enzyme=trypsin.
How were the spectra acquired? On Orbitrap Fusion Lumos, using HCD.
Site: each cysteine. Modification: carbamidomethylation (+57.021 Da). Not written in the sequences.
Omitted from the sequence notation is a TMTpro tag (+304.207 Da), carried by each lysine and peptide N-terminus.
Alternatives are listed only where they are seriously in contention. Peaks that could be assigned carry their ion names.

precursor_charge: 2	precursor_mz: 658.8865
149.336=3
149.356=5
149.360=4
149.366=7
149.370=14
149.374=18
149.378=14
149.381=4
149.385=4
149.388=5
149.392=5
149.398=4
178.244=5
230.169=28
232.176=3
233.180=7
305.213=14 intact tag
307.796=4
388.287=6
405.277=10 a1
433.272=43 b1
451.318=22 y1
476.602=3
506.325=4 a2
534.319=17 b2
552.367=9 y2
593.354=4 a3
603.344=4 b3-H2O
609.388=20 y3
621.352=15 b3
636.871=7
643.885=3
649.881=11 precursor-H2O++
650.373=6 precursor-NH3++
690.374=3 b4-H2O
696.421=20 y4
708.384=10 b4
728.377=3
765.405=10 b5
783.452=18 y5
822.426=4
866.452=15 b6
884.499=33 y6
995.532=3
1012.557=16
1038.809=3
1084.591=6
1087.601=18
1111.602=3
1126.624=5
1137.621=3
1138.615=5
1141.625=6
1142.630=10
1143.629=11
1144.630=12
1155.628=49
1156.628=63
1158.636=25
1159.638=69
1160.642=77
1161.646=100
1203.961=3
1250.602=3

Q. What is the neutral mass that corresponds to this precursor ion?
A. 1315.758 Da, obtained as 2 × (m/z − 1.00728).

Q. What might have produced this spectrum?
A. {"QTSSGTK": 0.99}